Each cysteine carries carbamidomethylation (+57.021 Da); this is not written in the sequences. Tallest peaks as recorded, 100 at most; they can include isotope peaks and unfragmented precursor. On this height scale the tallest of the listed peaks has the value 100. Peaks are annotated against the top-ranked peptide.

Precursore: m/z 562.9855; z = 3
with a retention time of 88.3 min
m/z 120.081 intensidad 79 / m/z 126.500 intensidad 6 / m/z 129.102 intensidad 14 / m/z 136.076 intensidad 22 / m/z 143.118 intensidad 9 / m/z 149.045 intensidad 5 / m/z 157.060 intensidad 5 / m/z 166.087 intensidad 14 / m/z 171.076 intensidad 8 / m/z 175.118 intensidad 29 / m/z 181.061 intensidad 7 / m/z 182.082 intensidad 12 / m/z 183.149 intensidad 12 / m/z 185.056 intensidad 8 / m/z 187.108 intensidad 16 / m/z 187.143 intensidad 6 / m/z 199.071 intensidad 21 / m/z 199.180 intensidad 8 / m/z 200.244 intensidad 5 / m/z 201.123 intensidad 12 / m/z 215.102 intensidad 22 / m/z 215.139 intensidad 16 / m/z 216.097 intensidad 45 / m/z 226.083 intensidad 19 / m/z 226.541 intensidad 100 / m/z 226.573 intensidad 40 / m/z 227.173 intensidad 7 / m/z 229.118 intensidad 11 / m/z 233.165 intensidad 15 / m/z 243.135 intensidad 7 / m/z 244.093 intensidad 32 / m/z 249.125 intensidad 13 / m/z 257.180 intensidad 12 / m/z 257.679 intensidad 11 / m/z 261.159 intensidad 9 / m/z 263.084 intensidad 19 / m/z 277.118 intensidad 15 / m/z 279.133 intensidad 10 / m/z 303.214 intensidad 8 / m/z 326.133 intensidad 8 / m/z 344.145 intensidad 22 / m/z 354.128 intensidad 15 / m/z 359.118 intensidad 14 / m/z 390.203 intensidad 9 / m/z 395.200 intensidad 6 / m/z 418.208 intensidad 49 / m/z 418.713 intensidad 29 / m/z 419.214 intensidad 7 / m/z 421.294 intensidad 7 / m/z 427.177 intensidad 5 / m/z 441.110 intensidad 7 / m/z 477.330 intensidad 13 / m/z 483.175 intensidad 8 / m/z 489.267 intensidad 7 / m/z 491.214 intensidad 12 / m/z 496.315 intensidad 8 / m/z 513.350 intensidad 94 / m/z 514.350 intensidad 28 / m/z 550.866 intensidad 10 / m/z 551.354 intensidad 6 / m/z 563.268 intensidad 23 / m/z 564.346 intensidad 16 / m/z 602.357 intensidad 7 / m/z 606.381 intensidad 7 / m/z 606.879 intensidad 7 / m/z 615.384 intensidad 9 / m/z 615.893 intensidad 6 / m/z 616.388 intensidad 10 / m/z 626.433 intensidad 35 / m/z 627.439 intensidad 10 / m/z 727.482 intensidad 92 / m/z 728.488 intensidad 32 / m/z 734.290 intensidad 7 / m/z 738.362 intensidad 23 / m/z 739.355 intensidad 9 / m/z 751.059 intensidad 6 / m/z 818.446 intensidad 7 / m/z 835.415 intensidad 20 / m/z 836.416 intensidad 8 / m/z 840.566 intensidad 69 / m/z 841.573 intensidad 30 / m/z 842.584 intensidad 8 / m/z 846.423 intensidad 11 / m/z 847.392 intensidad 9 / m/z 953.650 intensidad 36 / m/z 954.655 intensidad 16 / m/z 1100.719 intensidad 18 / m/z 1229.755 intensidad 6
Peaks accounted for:
120.081 imm. F
175.118 y1
187.108 internal DV-CO
187.143 internal LT-CO
199.180 internal LL-CO
201.123 internal VE-CO
215.102 internal DV
215.139 internal LT
216.097 a2
226.083 b2-H2O
227.173 internal LL
229.118 internal VE
233.165 internal FL-CO
244.093 b2
249.125 internal EF-CO
257.180 y4++
261.159 internal FL
277.118 internal EF
303.214 y2
326.133 internal EDV-H2O
344.145 internal EDV
359.118 b3
390.203 internal EFL
477.330 y8++
489.267 internal VEFL
491.214 internal DVEF
496.315 y4-NH3
513.350 y4
514.350 y4 isotope
550.866 y9++
606.381 y10-H2O++
606.879 y10-NH3++
615.384 y10++
626.433 y5
627.439 y5 isotope
727.482 y6
728.488 y6 isotope
734.290 b6
840.566 y7
841.573 y7 isotope
842.584 y7 2nd isotope
847.392 b7
953.650 y8
954.655 y8 isotope
1100.719 y9
1229.755 y10
First choice: NEDVEFLLTLPIKR
Confidence in the match: 99%
Mods: none; Calculated monoisotopic mass: 1685.9352 Da; Precursor mass error: -0.3 ppm; Matched intensity: 61%; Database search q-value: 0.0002; Source protein: ABC-2 type transport system permease protein (CBS1_02030, A0ABX5QQG2); Taxon: Fervidobacterium changbaicum; Observed mass: 1685.935 Da; Residues the ladder does not order: N1-E2, P11-I12

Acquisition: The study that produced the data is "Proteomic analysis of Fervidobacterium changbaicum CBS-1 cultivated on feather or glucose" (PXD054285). The sample originates from Fervidobacterium changbaicum. The protease used was trypsin. The instrument used was Orbitrap Exploris 480.